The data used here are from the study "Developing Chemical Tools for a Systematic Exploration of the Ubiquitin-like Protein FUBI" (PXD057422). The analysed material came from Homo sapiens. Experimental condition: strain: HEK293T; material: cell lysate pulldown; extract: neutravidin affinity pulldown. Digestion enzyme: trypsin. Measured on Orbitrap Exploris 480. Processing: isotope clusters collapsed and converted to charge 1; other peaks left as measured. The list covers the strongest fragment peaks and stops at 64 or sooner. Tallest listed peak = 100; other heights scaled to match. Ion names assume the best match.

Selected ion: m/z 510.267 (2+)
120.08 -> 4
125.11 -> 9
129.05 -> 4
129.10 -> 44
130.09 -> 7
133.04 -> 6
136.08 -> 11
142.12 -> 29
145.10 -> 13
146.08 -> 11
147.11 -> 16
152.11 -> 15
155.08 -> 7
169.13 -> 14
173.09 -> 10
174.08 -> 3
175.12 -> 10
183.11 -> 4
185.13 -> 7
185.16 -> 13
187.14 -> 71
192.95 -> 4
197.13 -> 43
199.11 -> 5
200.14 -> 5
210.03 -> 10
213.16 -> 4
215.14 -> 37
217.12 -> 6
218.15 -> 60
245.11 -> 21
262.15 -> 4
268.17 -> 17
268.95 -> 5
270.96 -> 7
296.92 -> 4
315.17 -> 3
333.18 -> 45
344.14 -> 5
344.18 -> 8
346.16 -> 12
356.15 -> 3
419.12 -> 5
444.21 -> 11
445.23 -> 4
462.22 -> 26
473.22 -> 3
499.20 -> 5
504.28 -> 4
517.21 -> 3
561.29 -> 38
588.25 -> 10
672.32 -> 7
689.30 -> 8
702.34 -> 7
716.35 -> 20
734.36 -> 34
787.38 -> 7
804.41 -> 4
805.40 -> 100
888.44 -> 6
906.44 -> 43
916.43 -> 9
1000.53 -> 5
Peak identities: 147.11 = y1 | 805.40 = y7 | 906.44 = y8 | 215.14 = b2 | 344.18 = b3 | 445.23 = b4 | 129.10 = y1-H2O | 130.09 = y1-NH3 | 787.38 = y7-H2O | 888.44 = y8-H2O | 197.13 = b2-H2O | 187.14 = a2
Match: LTETQ[Deamidated]GELK
Match probability: 90%
Runners-up: LTSEEIEAK, 5%
Formula: C43H74N10O18; Theoretical neutral mass: 1018.5183 Da; Share of listed intensity explained: 40%; Cleavages seen: 5 of 8; Residues the ladder does not order: Q5-L8